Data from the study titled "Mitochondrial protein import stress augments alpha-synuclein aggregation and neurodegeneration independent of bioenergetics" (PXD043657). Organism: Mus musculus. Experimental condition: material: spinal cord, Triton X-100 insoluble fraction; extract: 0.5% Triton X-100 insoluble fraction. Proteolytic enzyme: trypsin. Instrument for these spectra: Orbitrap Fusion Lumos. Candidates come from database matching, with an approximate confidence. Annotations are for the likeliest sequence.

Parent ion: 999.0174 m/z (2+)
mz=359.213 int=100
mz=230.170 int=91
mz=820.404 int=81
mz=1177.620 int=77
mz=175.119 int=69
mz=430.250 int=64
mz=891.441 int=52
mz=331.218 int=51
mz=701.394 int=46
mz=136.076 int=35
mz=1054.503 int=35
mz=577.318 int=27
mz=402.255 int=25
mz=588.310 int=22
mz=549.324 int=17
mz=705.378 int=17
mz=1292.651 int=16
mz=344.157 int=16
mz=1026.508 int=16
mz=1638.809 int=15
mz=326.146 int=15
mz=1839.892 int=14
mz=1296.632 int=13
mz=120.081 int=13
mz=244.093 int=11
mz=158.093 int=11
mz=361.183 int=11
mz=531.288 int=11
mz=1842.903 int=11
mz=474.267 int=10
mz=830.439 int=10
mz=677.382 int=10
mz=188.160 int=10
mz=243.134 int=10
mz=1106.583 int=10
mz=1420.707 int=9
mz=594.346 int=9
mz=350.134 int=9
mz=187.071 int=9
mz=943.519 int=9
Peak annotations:
* 175.12 = y1
* 361.18 = y3
* 474.27 = y4
* 531.29 = y5
* 588.31 = y6
* 701.39 = y7
* 830.44 = y8
* 943.52 = y9
* 1106.58 = y10
* 1177.62 = y11
* 1292.65 = y12
* 1420.71 = y13
* 1638.81 = y15
* 359.21 = b1
* 430.25 = b2
* 577.32 = b3
* 705.38 = b4
* 820.40 = b5
* 891.44 = b6
* 1054.50 = b7
* 1296.63 = b9
* 158.09 = y1-NH3
* 344.16 = y3-NH3
* 331.22 = a1
* 402.26 = a2
* 549.32 = a3
* 677.38 = a4
* 1026.51 = a7
* 187.07 = internal-N[Deamidated]A
* 243.13 = internal-LE
* 244.09 = internal-QN[Deamidated]
* 350.13 = internal-N[Deamidated]AY
* 120.08 = F immonium
* 136.08 = Y immonium
* 230.17 = cleaved tag
Proposed peptide: [TMT6plex]-EAFQN[Deamidated]AYLELGGLGER [99%]
Cleavages seen: 14 of 15; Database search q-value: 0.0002; Residues the ladder does not order: G14-E15